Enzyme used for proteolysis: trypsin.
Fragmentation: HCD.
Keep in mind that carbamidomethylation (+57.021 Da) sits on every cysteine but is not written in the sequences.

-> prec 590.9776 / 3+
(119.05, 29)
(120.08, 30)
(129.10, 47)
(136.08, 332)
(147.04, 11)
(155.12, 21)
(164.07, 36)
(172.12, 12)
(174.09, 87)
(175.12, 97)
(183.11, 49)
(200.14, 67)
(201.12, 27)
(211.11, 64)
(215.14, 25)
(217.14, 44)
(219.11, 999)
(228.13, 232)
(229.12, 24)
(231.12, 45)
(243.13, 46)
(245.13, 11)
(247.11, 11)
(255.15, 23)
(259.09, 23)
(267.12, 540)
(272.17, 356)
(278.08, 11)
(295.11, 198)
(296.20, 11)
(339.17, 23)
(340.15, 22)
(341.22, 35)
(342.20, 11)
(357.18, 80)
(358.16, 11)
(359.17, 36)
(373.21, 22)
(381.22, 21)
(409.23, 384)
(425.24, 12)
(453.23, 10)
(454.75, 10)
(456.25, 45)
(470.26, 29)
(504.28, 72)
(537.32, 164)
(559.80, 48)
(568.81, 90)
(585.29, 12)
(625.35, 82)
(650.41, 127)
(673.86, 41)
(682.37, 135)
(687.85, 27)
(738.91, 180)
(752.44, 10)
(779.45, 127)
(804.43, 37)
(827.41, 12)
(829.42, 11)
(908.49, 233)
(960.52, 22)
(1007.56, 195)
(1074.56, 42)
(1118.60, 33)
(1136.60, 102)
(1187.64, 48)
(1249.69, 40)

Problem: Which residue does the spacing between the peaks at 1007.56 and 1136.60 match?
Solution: Taking the difference yields 129.04, in agreement with glutamate (E), residue mass 129.04.

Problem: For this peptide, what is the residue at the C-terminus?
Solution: Arginine (R)

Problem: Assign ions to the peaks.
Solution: 175.12 -> y1+ +R; 272.17 -> y2+ +P; 409.23 -> y3+ +H; 537.32 -> y4+ +K; 650.41 -> y5+ +L; 779.45 -> y6+ +E; 908.49 -> y7+ +E; 454.75 -> y7++; 1007.56 -> y8+ +V; 504.28 -> y8++; 1136.60 -> y9+ +E; 568.81 -> y9++; 1249.69 -> y10+ +L; 625.35 -> y10++; 682.37 -> y11++ +N; 738.91 -> y12++ +I; 804.43 -> y13++ +M; 295.11 -> b2+ +YM; 255.15 -> y2-NH3+; 381.22 -> y6-H2O++; 1118.60 -> y9-H2O+; 559.80 -> y9-H2O++; 673.86 -> y11-NH3++; 267.12 -> a2+; 200.14 -> internal IN-CO; 201.12 -> internal EV-CO; 211.11 -> internal EV-H2O; 215.14 -> internal LE-CO; 217.14 -> internal MI-CO; 228.13 -> internal IN; 229.12 -> internal EV; 243.13 -> internal LE; 245.13 -> internal MI; 259.09 -> internal EE; 339.17 -> internal NLE-H2O; 340.15 -> internal EVE-H2O; 341.22 -> internal INL; 342.20 -> internal LEV; 357.18 -> internal NLE; 358.16 -> internal EVE; 359.17 -> internal MIN; 456.25 -> internal NLEV; 470.26 -> internal INLE; 136.08 -> imm. Y

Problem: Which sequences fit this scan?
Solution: YMINLEVEELKHPR - 0.99

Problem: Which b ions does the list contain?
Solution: b2.

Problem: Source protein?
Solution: Testis-specific Y-encoded-like protein 4 (TSPYL4, Q9UJ04), residues 278 to 291.

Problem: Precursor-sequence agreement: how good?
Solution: The error is -1.4 ppm, given a calculated m/z of 590.9784.